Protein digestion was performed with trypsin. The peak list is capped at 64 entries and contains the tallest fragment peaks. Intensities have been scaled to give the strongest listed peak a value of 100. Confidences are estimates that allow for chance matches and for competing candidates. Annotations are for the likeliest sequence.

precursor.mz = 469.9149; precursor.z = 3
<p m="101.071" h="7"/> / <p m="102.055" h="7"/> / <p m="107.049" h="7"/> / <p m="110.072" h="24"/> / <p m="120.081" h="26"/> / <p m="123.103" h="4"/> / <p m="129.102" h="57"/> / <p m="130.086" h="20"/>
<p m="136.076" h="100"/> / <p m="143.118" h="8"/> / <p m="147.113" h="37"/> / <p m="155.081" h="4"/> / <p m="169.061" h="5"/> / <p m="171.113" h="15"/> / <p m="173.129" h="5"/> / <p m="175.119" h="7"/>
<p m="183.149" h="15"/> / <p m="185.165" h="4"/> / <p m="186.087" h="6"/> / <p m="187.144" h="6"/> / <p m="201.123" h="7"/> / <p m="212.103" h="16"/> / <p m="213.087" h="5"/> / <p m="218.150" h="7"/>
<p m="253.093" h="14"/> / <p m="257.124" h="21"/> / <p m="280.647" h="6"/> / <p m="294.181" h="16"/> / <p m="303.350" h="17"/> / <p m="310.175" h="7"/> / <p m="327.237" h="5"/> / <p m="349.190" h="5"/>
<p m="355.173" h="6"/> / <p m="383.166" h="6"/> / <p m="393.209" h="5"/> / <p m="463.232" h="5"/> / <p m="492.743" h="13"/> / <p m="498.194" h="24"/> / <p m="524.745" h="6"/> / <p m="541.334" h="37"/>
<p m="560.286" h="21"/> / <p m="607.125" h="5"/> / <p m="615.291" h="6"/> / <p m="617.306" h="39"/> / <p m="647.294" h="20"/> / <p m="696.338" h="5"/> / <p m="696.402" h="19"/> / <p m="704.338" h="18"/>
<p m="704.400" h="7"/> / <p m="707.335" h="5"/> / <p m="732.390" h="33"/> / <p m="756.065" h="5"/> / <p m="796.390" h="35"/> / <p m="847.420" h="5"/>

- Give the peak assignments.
  147.113 = y1 +K; 218.150 = y2 +A; 349.190 = y3 +M; 463.232 = y4 +N; 560.286 = y5 +P; 280.647 = y5++; 617.306 = y6 +G; 704.338 = y7 +S; 327.237 = b3 +KVV; 541.334 = b5 +VD; 704.400 = b6 +Y; 129.102 = y1-H2O; 130.086 = y1-NH3; 201.123 = y2-NH3; 136.076 = imm Y

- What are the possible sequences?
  {"KVVVDYSGPNMAK": 0.99}